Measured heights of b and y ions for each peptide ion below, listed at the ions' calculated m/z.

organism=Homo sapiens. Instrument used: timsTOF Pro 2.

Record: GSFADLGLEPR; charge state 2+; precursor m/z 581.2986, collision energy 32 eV
272.172=29 [y2+]
292.129=35 [b3+]
401.214=36 [y3+]
478.193=23 [b5+]
514.298=36 [y4+]
571.320=100 [y5+]
591.277=6 [b6+]
684.404=59 [y6+]
799.431=40 [y7+]
870.468=25 [y8+]
1017.536=16 [y9+]

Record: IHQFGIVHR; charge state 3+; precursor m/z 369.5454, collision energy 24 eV
251.150=30 [b2+]
312.178=15 [y2+]
379.209=16 [b3+]
411.246=100 [y3+]
524.330=34 [y4+]
526.277=45 [b4+]
581.352=38 [y5+]
583.299=14 [b5+]
696.383=30 [b6+]
728.420=39 [y6+]

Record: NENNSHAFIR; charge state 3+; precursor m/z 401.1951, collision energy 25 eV
288.203=47 [y2+]
322.187=51 [y5++]
365.703=97 [y6++]
422.725=43 [y7++]
435.271=46 [y3+]
479.746=54 [y8++]
506.309=100 [y4+]
544.268=53 [y9++]
643.367=64 [y5+]
730.399=10 [y6+]
844.442=35 [y7+]

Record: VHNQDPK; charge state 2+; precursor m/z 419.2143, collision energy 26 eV
237.135=77 [b2+]
244.166=70 [y2+]
351.178=46 [b3+]
359.193=58 [y3+]
479.236=100 [b4+]
594.263=84 [b5+]
601.294=75 [y5+]
738.353=70 [y6+]

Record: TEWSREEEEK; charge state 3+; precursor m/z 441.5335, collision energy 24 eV
231.098=23 [b2+]
276.155=42 [y2+]
405.198=49 [y3+]
453.712=79 [y7++]
546.751=100 [y8++]
611.273=51 [y9++]
660.310=46 [b5+]
906.416=10 [y7+]

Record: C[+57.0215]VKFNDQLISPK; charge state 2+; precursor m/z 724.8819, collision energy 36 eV
331.198=100 [y3+]
444.282=49 [y4+]
557.366=44 [y5+]
892.398=27 [b7+]
1005.482=37 [b8+]
1118.566=15 [b9+]
1302.651=25 [b11+]

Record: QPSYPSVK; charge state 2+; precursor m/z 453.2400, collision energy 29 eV
246.181=22 [y2+]
333.213=23 [y3+]
430.266=100 [y4+]
573.267=5 [b5+]
593.329=20 [y5+]
680.361=28 [y6+]
759.367=5 [b7+]
777.414=20 [y7+]

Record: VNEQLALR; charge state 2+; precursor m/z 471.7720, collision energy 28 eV
214.119=49 [b2+]
288.203=23 [y2+]
343.161=32 [b3+]
359.240=100 [y3+]
472.324=86 [y4+]
584.304=11 [b5+]
600.383=61 [y5+]
729.425=88 [y6+]
768.425=10 [b7+]
843.468=64 [y7+]

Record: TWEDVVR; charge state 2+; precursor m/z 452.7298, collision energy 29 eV
288.134=10 [b2+]
373.256=50 [y3+]
417.177=35 [b3+]
488.283=68 [y4+]
617.325=100 [y5+]
803.405=11 [y6+]

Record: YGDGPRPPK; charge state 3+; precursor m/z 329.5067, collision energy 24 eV
221.092=47 [b2+]
244.166=63 [y2+]
297.690=9 [y5++]
326.200=76 [y6++]
341.218=60 [y3+]
383.714=61 [y7++]
497.319=69 [y4+]
594.372=30 [y5+]
646.294=19 [b6+]
651.394=100 [y6+]
766.421=45 [y7+]

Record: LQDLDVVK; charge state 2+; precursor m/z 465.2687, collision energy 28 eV
242.150=29 [b2+]
246.181=53 [y2+]
345.250=43 [y3+]
357.177=33 [b3+]
460.277=51 [y4+]
573.361=40 [y5+]
585.288=14 [b5+]
684.356=30 [b6+]
688.388=100 [y6+]
783.425=25 [b7+]
816.446=55 [y7+]